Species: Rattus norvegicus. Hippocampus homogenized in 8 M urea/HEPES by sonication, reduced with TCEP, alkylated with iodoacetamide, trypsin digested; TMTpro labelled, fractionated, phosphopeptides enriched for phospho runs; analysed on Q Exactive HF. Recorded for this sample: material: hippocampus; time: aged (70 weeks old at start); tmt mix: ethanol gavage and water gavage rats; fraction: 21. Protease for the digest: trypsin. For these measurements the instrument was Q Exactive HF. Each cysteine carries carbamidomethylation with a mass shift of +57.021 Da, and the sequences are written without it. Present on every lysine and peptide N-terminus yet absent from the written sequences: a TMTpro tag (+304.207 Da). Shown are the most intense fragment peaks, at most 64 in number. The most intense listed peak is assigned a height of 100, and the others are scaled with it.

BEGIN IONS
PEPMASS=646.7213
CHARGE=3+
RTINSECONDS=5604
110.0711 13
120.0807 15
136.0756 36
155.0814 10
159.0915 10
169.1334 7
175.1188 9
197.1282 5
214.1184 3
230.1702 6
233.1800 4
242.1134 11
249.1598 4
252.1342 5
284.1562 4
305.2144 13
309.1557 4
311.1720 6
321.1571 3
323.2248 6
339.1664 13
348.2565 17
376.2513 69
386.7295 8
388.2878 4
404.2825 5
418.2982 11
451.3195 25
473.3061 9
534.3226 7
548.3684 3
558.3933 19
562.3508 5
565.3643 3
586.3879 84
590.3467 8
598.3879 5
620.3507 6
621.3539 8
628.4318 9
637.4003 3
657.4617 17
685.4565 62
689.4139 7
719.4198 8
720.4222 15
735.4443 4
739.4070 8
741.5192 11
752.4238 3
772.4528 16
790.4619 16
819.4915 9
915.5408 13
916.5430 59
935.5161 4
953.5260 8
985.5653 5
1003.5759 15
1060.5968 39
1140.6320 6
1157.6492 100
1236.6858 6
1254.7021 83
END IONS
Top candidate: APLVPPGSPVVNALFR
Certainty: confident, 99%
Other contenders: nothing close
Modifications: only the fixed ones; Elemental formula: C85[13C]7H149N21[15N]2O22; Calculated mass: 1937.1423 Da; Bond coverage: 8 of 15; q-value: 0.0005; Protein's organism: Rattus norvegicus; Measured neutral mass: 1937.142 Da; Order not fixed by the main ion series: P5-S8, P9-V10, N12-F15
Assigned peaks:
586.3879 b3
376.2513 b1
685.4565 b4
558.3933 a3
348.2565 a1
657.4617 a4
120.0807 F immonium
305.2144 whole tag
915.5408 y8
339.1664 internal-PPGS
242.1134 internal-PGS
175.1188 y1
473.3061 b2
719.4198 y6
620.3507 y5
252.1342 internal-PPG